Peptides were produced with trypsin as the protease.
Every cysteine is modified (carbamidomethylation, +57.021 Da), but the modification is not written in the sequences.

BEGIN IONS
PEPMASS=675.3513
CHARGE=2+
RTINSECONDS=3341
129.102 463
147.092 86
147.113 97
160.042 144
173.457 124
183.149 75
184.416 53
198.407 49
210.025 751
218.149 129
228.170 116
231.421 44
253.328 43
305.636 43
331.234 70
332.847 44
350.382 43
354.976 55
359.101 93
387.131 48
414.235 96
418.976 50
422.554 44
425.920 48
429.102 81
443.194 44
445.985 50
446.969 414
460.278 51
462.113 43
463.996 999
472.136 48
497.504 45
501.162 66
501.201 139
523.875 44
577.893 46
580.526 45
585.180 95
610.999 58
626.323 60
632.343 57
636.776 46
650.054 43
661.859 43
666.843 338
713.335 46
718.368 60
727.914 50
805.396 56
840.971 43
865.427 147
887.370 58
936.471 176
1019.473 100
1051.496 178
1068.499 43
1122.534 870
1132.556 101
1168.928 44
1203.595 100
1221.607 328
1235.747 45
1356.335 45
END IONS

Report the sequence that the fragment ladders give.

The precursor m/z of 675.3513 at charge 2+ translates to a neutral mass of 1348.688 Da.

y series, C-terminal residue first, counted from water plus a proton (19.018):
y1 147.113: +128.095 = K
y2 218.149: +71.036 = A
y3 331.234: +113.085 = L/I
y4 460.278: +129.044 = E
y6 718.368: +258.090 = possibly E + E
y7 865.427: +147.059 = F
y8 936.471: +71.044 = A
y9 1051.496: +115.025 = D
y10 1122.534: +71.038 = A
y11 1221.607: +99.073 = V
Gap between the last y ion and the whole peptide (MH+): 128.09 = K

b series (read from the N-terminus; start 1.007, a proton):
b2 228.170: +227.163 = possibly K + V
b? 414.235: +186.065 = possibly W, or A + D, or E + G
b? 632.343: +218.108 = possibly A + F
b? 1019.473: +387.130 = a stretch of undetermined residues
b? 1132.556: +113.083 = L/I
b? 1203.595: +71.039 = A
Gap from the last b ion to MH+ - H2O: 128.09 = K

So far the sequence reads KVADAF[258.090]ELAK, with masses in place of the unread parts. Leu and Ile weigh the same, so both are written L.

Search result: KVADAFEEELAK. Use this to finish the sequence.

258.090 = EE (calculated 258.085)
Calculated mass 1348.687 Da; observed 1348.688 Da.

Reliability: confident, 99%
Identified fragments: 1122.534 y10+, 129.102 y1-H2O+, 666.843 prec-NH3++, 1221.607 y11+, 1051.496 y9+, 936.471 y8+, 865.427 y7+, 218.149 y2+, 228.170 b2+, 1132.556 b10+, 1019.473 b9+, 1203.595 b11+, 147.113 y1+, 414.235 b4+, 331.234 y3+, 718.368 y6+, 632.343 b6+, 460.278 y4+